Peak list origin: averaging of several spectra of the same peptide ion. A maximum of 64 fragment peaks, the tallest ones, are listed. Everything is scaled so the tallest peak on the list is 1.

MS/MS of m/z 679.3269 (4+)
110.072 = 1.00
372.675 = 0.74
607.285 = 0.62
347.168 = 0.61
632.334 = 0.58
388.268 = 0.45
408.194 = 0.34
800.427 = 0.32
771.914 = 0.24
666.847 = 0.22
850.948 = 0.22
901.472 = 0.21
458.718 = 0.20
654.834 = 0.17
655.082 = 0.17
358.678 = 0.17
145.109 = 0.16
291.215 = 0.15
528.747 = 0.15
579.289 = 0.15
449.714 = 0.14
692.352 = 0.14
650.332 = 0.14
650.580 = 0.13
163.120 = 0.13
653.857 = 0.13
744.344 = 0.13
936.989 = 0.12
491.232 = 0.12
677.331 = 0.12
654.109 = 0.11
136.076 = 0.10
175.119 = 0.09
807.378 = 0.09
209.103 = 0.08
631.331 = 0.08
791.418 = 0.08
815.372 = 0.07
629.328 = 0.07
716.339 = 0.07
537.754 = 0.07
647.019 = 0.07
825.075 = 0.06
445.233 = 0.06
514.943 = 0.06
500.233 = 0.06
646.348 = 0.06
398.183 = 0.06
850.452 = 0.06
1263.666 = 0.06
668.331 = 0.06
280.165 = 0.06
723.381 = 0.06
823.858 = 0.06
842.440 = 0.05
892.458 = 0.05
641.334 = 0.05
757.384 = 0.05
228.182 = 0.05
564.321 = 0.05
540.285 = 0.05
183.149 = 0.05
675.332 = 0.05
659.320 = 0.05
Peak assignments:
- 110.072: Imm-H
- 136.076: Imm-Y
- 145.109: whole tag
- 209.103: int(HA)
- 291.215: y1
- 347.168: b2
- 372.675: b5++
- 388.268: y2
- 398.183: int(PYH)
- 408.194: b6++
- 449.714: b7-H2O++
- 458.718: b7++
- 500.233: b8-H2O++
- 528.747: b9-H2O++
- 537.754: b9++
- 579.289: a4
- 607.285: b4
- 632.334: y9++
- 654.834: parent-H3PO4++++
- 655.082: parent-H3PO4++++ isotope
- 666.847: y10-H3PO4++
- 675.332: y5-NH3
- 677.331: b12-H3PO4++
- 692.352: y5
- 716.339: a5
- 723.381: y11-H3PO4++
- 744.344: b5
- 771.914: y12-H3PO4++
- 800.427: y13-H3PO4++
- 807.378: y6
- 850.948: y14-H3PO4++
- 901.472: y15-H3PO4++
- 936.989: y16-H3PO4++
- 1263.666: y9
Shortlist:
* [iTRAQ4plex]-SDPYHATTGPLS[Phospho]PSK[iTRAQ4plex]DC[Carbamidomethyl]GSPK[iTRAQ4plex] - 99%
Formula: C105[13C]9H181N29[15N]3O40PS; Source protein: Gap junction alpha-1 protein (Gja1, P23242); Taxon: Mus musculus; Residues the ladder does not order: S1-D2, P3-Y4, T8-G9, P10-S12, P13-K15, C17-S19

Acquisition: Origin (species): Mus musculus. These are HCD spectra.